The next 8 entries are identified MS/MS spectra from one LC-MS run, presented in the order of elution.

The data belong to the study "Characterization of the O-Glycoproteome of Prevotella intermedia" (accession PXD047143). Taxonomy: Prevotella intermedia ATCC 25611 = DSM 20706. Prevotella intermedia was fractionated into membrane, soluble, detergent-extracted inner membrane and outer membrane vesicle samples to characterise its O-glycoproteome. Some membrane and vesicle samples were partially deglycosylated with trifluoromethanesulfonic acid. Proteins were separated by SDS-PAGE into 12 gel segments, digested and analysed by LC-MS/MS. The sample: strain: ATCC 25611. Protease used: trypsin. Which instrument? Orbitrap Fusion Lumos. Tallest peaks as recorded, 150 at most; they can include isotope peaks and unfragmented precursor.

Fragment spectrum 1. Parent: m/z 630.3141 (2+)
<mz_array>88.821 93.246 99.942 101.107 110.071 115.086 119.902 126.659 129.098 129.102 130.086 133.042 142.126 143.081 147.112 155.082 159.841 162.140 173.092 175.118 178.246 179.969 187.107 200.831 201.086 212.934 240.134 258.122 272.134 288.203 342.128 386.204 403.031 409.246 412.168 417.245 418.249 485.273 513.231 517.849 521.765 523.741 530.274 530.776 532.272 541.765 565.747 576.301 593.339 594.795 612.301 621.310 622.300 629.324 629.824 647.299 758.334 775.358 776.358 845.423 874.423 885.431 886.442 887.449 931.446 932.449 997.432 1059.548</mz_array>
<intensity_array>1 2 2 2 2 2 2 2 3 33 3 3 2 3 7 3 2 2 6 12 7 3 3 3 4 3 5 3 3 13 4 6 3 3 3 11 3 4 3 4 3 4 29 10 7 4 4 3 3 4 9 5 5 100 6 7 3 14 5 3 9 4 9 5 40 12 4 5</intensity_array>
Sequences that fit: {"AEKGVQDEIDR": "99%"}
Explained intensity: 38% | Bond coverage: 8 of 10 | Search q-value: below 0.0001 | Protein: succinate dehydrogenase (sdhA, A0A0S3UKA6) | Taxon: Prevotella intermedia | Measured neutral mass: 1258.614 Da | Order not fixed by the main ion series: E8-D10
Fragment assignments:
mz,ion
101.107,imm K
173.092,a2+
175.118,y1+
201.086,b2+
272.134,y2-H2O+
386.204,b4+
485.273,b5+
521.765,y9-NH3++
530.274,y9++
530.776,y9++ 13C
532.272,y4+
594.795,y10++
621.310,precursor-H2O++
647.299,y5+
758.334,y6-NH3+
775.358,y6+
776.358,y6+ 13C
874.423,y7+
931.446,y8+
932.449,y8+ 13C
1059.548,y9+

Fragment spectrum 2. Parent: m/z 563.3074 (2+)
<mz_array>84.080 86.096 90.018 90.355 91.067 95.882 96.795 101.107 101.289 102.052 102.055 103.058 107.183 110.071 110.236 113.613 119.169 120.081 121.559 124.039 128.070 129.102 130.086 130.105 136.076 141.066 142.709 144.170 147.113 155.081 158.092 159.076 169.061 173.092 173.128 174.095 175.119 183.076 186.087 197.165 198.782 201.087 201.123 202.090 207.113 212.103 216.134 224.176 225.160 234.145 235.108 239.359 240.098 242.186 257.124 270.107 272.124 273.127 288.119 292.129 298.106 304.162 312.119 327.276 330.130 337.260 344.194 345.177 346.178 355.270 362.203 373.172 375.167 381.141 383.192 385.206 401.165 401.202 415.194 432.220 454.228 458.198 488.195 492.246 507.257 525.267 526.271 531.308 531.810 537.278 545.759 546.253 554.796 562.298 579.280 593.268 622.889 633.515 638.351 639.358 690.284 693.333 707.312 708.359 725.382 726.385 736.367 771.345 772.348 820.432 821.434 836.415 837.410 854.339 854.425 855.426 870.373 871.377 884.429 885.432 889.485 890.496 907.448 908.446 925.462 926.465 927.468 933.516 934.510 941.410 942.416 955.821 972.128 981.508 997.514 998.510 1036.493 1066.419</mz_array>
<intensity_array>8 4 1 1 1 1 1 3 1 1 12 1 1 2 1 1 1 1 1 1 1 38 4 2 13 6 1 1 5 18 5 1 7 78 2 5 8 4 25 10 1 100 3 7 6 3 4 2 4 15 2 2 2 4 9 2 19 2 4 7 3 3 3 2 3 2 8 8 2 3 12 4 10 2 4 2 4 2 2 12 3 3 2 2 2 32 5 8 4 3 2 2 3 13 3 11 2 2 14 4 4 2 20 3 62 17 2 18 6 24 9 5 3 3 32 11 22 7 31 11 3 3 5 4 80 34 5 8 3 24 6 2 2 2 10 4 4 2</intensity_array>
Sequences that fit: {"KIISM[+15.9949]TFNR": "90%"}
Explained intensity: 16% | Bond coverage: 5 of 8 | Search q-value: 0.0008 | Measured neutral mass: 1124.600 Da | Order not fixed by the main ion series: S4-M5, T6-N8
Fragment assignments:
mz,ion
84.080,imm K-NH3
86.096,imm L/I
101.107,a1+
120.081,imm F
158.092,y1-NH3+
175.119,y1+
224.176,b2-H2O+
225.160,b2-NH3+
242.186,b2+
327.276,a3+
337.260,b3-H2O+
355.270,b3+
531.308,precursor-CH4SO++
531.810,precursor-CH4SO++ 13C
537.278,y4+
554.796,precursor-NH3++
771.345,y6+
772.348,y6+ 13C
820.432,b7-NH3+
821.434,b7-NH3+ 13C
884.429,y7+
885.432,y7+ 13C
933.516,y8-CH4SO+
997.514,y8+
998.510,y8+ 13C
Probably co-isolated: AEAESLYQSK (2+), giving y1+ 147.113, b2+ 201.087, y2+ 234.145, b3+ 272.124, y3+ 362.203, b4+ 401.165, b5+ 488.195, y4+ 525.267, y5+ 638.351, y6+ 725.382, y7+ 854.425, y8+ 925.462

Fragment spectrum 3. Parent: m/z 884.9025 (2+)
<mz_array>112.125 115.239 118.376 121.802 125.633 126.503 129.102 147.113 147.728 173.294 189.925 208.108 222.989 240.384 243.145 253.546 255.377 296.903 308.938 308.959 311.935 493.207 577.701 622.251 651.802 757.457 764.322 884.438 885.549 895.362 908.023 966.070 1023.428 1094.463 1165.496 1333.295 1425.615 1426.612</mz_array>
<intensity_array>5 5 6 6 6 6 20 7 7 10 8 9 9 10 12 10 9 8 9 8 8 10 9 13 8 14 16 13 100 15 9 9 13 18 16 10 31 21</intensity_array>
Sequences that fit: {"KNTPYAAQMAAEDC[+57.0215]AK": "99%"}
Explained intensity: 38% | Bond coverage: 10 of 15 | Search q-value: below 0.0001 | Protein: Small ribosomal subunit protein uS11 (rpsK, A0A0H5B610) | Taxon: Prevotella intermedia | Measured neutral mass: 1767.790 Da | Order not fixed by the main ion series: K1-N2, P4-Y5, D13-A15
Fragment assignments:
mz,ion
129.102,y1-H2O+
147.113,y1+
243.145,b2+
493.207,y4+
622.251,y5+
764.322,y7+
895.362,y8+
1023.428,y9+
1094.463,y10+
1165.496,y11+
1425.615,y13+
1426.612,y13+ 13C

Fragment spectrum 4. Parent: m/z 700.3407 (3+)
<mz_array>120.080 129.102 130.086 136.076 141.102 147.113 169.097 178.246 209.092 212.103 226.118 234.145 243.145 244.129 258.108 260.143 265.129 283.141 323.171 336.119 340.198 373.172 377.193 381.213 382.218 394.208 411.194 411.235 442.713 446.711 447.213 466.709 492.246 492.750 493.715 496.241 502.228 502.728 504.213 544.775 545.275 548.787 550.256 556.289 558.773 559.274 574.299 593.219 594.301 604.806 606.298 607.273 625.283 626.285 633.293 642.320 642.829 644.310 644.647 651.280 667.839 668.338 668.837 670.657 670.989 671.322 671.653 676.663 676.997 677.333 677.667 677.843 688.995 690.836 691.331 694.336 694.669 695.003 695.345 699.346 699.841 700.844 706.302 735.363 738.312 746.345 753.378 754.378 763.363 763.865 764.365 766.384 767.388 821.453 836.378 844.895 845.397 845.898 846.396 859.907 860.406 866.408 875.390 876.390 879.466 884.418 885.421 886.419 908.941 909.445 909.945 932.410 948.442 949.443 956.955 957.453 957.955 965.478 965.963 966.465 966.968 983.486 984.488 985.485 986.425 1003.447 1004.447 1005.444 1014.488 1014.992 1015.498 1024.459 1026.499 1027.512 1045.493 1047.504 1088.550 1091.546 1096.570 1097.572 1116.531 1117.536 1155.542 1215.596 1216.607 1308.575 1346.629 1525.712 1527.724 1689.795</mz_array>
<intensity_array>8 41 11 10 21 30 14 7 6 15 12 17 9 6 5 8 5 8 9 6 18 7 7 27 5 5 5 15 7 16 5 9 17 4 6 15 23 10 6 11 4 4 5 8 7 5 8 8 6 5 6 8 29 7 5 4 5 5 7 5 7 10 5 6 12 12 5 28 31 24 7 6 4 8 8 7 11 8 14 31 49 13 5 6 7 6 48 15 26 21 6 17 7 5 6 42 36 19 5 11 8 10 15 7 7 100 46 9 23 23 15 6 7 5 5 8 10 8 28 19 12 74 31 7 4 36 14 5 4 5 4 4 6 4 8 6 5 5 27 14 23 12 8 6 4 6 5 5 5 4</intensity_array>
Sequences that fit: {"APNKYGDEQLVMKEDFSK": "99%"}
Explained intensity: 77% | Bond coverage: 16 of 17 | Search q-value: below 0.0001 | Measured neutral mass: 2098.000 Da | Order not fixed by the main ion series: G6-D7
Fragment assignments:
mz,ion
120.080,imm F
129.102,y1-H2O+
130.086,y1-NH3+
136.076,imm Y
141.102,a2+
147.113,y1+
169.097,b2+
212.103,int PN
234.145,y2+
243.145,int NK
258.108,int EQ
260.143,int MK
265.129,b3-H2O+
283.141,b3+
336.119,int YGD
340.198,int PNK
373.172,int KED
377.193,y6++
381.213,y3+
382.218,y3+ 13C
394.208,b4-NH3+
411.235,b4+
442.713,y7++
492.246,y8++
492.750,y8++ 13C
493.715,b9-NH3++
496.241,y4+
502.228,b9++
502.728,b9++ 13C
504.213,int MKED
548.787,y9++
550.256,b10-NH3++
556.289,b5-H2O+
558.773,b10++
559.274,b10++ 13C
574.299,b5+
606.298,y15+++
607.273,y5-H2O+
625.283,y5+
626.285,y5+ 13C
644.310,y16+++
644.647,y16+++ 13C
668.338,y11-H2O++
668.837,y11-H2O++ 13C
676.663,y17+++
676.997,y17+++ 13C
677.333,y17+++ 13C2
677.667,y17+++ 13C3
694.336,precursor-H2O+++
694.669,precursor-NH3+++
695.003,precursor-NH3+++ 13C
735.363,y6-H2O+
746.345,b7+
753.378,y6+
754.378,y6+ 13C
763.363,y13++
763.865,y13++ 13C
764.365,y13++ 13C2
836.378,y14-NH3++
844.895,y14++
845.397,y14++ 13C
845.898,y14++ 13C2
846.396,y14++ 13C3
859.907,b15++
860.406,b15++ 13C
866.408,y7-H2O+
875.390,b8+
876.390,b8+ 13C
884.418,y7+
885.421,y7+ 13C
886.419,y7+ 13C2
908.941,y15++
909.445,y15++ 13C
909.945,y15++ 13C2
956.955,y16-H2O++
957.453,y16-NH3++
957.955,y16-NH3++ 13C
965.478,y8-H2O+
965.963,y16++
966.465,y16++ 13C
966.968,y16++ 13C2
983.486,y8+
984.488,y8+ 13C
985.485,y8+ 13C2
986.425,b9-NH3+
1003.447,b9+
1004.447,b9+ 13C
1005.444,b9+ 13C2
1014.488,y17++
1014.992,y17++ 13C
1015.498,y17++ 13C2
1096.570,y9+
1097.572,y9+ 13C
1116.531,b10+
1117.536,b10+ 13C
1215.596,b11+
1216.607,b11+ 13C
1346.629,b12+
1525.712,y13+

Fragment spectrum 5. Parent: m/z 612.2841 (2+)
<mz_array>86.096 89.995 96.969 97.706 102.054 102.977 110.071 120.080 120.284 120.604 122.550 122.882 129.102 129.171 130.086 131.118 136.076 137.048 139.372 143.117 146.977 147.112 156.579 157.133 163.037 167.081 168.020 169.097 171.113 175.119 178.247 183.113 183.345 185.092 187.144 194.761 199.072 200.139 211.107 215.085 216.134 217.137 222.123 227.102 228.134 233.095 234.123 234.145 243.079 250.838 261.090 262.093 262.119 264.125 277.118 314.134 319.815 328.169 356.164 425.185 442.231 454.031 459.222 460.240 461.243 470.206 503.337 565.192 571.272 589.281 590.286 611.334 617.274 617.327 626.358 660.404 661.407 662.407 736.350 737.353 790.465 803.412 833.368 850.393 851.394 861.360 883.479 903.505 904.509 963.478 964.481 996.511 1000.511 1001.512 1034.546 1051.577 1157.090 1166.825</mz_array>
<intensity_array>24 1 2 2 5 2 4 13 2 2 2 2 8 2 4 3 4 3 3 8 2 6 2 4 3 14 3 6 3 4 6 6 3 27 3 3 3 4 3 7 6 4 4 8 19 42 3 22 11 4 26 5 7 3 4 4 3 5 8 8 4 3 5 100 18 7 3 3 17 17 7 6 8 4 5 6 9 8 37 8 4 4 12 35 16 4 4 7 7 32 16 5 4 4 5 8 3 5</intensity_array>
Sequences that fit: {"EMLNFEPESK": "99%"}
Explained intensity: 66% | Bond coverage: 7 of 9 | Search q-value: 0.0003 | Measured neutral mass: 1222.554 Da | Order not fixed by the main ion series: E1-M2, P7-E8
Fragment assignments:
mz,ion
86.096,imm L/I
102.054,a1+
120.080,imm F
129.102,y1-H2O+
130.086,y1-NH3+
147.112,y1+
200.139,int LN-CO
216.134,y2-H2O+
227.102,int EP
228.134,int LN
233.095,a2+
234.123,int NF-CO
234.145,y2+
243.079,b2-H2O+
261.090,b2+
262.093,b2+ 13C
262.119,int NF
277.118,int FE
314.134,int PES
356.164,b3-H2O+
442.231,y4-H2O+
460.240,y4+
461.243,y4+ 13C
470.206,b4-H2O+
571.272,y5-H2O+
589.281,y5+
590.286,y5+ 13C
617.274,b5-H2O+
736.350,y6+
737.353,y6+ 13C
833.368,y7-NH3+
850.393,y7+
851.394,y7+ 13C
963.478,y8+
964.481,y8+ 13C

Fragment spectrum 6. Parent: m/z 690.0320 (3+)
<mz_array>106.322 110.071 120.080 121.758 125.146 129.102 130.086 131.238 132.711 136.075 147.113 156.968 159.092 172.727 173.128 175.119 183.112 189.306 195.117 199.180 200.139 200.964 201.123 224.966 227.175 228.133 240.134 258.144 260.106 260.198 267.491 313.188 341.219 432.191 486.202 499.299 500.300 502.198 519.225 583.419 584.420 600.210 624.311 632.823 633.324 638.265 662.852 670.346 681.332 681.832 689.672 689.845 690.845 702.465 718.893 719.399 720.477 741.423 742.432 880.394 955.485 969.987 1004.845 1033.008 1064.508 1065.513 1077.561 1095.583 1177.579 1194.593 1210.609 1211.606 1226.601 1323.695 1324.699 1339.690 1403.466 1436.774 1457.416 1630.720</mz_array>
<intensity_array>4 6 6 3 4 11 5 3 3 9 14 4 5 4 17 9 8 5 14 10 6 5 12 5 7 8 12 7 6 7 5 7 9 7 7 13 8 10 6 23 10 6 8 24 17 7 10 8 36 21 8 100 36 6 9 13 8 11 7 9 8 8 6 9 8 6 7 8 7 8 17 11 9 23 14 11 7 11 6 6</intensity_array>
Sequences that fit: {"LSGM[+15.9949]NLIIDEMDHPLIIK": "99%"}
Explained intensity: 33% | Bond coverage: 11 of 17 | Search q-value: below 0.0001 | Measured neutral mass: 2067.074 Da | Order not fixed by the main ion series: L1-S2, M4-N5, E10-D12, P14-I16
Fragment assignments:
mz,ion
110.071,imm H
129.102,y1-H2O+
130.086,y1-NH3+
147.113,y1+
173.128,a2+
183.112,b2-H2O+
201.123,b2+
240.134,b3-H2O+
258.144,b3+
260.198,y2+
341.219,int NLI
432.191,int GM[+15.9949]NL
502.198,b5-NH3+
519.225,b5+
583.419,y5+
584.420,y5+ 13C
718.893,y12++
719.399,y12++ 13C
720.477,y6+
955.485,b9-H2O+
1095.583,y9+
1210.609,y10+
1211.606,y10+ 13C
1323.695,y11+
1324.699,y11+ 13C
1436.774,y12+

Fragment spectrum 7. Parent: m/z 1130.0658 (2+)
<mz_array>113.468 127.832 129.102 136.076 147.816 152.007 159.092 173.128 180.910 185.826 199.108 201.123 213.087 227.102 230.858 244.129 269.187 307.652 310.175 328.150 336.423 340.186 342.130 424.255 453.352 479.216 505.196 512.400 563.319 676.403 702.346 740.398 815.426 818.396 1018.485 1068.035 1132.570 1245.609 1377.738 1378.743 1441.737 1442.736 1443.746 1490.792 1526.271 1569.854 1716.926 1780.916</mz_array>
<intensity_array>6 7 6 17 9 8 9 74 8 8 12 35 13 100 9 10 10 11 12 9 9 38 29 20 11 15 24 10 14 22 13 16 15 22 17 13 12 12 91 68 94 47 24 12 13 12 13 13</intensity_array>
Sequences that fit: {"TVYDPEIPVNIYDLGM[+15.9949]IYK": "90%"}
Explained intensity: 69% | Bond coverage: 7 of 18 | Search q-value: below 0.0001 | Protein: DUF59 domain-containing protein (CLI71_00145, A0A0H5AYA1) | Taxon: Prevotella intermedia | Measured neutral mass: 2258.117 Da | Order not fixed by the main ion series: T1-V2, Y3-D4, P5-I7, P8-V9, N10-I11, Y12-D13, L14-I17, Y18-K19
Fragment assignments:
mz,ion
129.102,y1-H2O+
136.076,imm Y
173.128,a2+
201.123,b2+
310.175,y2+
340.186,int PEI
342.130,int DPE
424.255,int IPVN
479.216,b4+
505.196,int YDPE
563.319,y5-CH4SO+
676.403,y6-CH4SO+
702.346,int PVNIYD
740.398,y6+
818.396,b7+
1018.485,y8+
1245.609,y10+
1377.738,y12-CH4SO+
1378.743,y12-CH4SO+ 13C
1441.737,y12+
1442.736,y12+ 13C
1443.746,y12+ 13C2
1716.926,y15-CH4SO+
1780.916,y15+

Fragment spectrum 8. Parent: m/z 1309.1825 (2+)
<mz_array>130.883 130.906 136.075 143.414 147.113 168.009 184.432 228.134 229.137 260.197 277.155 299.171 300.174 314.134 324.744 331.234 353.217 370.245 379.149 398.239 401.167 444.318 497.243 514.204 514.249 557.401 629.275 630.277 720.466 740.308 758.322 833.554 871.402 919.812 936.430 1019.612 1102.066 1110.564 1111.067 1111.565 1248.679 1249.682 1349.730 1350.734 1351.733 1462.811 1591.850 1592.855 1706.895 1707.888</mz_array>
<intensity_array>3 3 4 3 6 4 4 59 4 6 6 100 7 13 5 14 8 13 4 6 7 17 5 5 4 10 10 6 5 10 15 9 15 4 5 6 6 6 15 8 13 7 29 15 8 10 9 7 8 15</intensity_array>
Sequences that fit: {"LNAVPTDSLDEITNDADLYIIALK": "99%"}
Explained intensity: 82% | Bond coverage: 16 of 23 | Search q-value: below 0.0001 | Measured neutral mass: 2616.350 Da | Order not fixed by the main ion series: L1-N2, P5-L9, N14-D15, A16-D17
Fragment assignments:
mz,ion
136.075,imm Y
147.113,y1+
228.134,b2+
229.137,b2+ 13C
260.197,y2+
277.155,int LY
299.171,b3+
300.174,b3+ 13C
314.134,int PTD
331.234,y3+
370.245,a4+
398.239,b4+
401.167,int PTDS
444.318,y4+
514.249,int PTDSL
557.401,y5+
629.275,int PTDSLD
630.277,int PTDSLD 13C
720.466,y6+
833.554,y7+
1019.612,y9+
1110.564,y20++
1111.067,y20++ 13C
1111.565,y20++ 13C2
1248.679,y11+
1249.682,y11+ 13C
1349.730,y12+
1350.734,y12+ 13C
1351.733,y12+ 13C2
1462.811,y13+
1591.850,y14+
1592.855,y14+ 13C
1706.895,y15+
1707.888,y15+ 13C